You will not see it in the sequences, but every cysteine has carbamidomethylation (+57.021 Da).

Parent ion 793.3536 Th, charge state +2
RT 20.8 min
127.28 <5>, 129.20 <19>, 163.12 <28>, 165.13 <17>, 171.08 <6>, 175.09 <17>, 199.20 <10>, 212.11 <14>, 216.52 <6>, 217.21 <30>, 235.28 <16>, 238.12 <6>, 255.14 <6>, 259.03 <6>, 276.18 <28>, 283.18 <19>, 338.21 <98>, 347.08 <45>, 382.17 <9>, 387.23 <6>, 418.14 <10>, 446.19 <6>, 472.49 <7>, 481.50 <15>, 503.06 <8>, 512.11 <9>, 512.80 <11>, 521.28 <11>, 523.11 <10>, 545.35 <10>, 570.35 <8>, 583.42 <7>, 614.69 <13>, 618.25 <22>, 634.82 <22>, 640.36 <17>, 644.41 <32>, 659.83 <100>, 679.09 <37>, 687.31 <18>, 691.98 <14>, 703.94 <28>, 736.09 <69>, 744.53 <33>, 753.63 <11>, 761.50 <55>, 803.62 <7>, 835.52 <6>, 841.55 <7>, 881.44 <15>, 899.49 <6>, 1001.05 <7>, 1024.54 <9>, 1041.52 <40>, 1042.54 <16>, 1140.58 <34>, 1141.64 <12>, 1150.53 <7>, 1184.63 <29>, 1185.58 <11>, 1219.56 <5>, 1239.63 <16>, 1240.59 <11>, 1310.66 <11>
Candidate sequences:
1. M[Oxidation]QAVVCHGPHDYR [99%]
Modified residues: oxidation on M1
Molecular formula: C66H100N22O20S2
Precursor error: +0.1 ppm
Cleavages seen: 8 of 12
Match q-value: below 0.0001
Precursor neutral mass: 1584.693 Da
Stretches of unproven order: M1-Q2, C6-H7, P9-D11
Explained peaks:
175.09: y1
259.03: b2-NH3
276.18: b2
338.21: y2
347.08: b3
446.19: b4
521.28: y8++
545.35: b5
687.31: y5 or b6-H2O
744.53: y6
881.44: y7 or b8-H2O
899.49: b8
1024.54: y8-NH3
1041.52: y8
1042.54: y8 isotope
1140.58: y9
1141.64: y9 isotope
1239.63: y10
1240.59: y10 isotope
1310.66: y11

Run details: organism=Mycolicibacterium smegmatis. The proteins were cleaved with trypsin. Recorded on Orbitrap Fusion. Fragment m/z values are accurate only to about 0.5.